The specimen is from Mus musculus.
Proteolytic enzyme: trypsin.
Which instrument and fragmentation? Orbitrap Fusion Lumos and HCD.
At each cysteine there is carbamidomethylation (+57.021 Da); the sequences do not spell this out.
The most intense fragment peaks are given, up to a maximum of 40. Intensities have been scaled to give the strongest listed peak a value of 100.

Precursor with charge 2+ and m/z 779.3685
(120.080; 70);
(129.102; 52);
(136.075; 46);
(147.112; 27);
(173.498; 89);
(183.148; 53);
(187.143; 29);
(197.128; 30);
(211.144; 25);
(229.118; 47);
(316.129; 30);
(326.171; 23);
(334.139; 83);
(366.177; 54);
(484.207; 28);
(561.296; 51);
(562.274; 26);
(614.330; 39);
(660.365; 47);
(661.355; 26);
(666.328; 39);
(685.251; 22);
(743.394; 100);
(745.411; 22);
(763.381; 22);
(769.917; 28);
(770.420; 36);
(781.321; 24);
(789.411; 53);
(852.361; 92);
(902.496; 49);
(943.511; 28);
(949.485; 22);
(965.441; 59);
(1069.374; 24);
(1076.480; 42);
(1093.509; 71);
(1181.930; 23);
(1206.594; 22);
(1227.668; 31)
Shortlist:
1. YSTIQIANMMEEK (prob. 98%)
Modifications: none; Calculated monoisotopic mass: 1556.7215 Da; Mass error: +0.6 ppm; Matched intensity: 31%; Cleavages seen: 6 of 12; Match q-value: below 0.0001; Source protein: AI607873 protein (Ifi207, B2RWU7); Residues: 43-55; Residues whose order the peaks leave open: Y1-T3, N8-E12
Annotated peaks: 129.10 [y1-H2O] | 136.08 [immonium Y] | 147.11 [y1] | 334.14 [b3-H2O] | 781.32 [y6] | 852.36 [y7] | 965.44 [y8] | 1076.48 [y9-NH3] | 1093.51 [y9] | 1206.59 [y10]
Probably co-isolated: LDTPDLLEVGTQQK [z=2] - 229.12 [b2] | 561.30 [y5] | 660.37 [y6] | 789.41 [y7] | 902.50 [y8]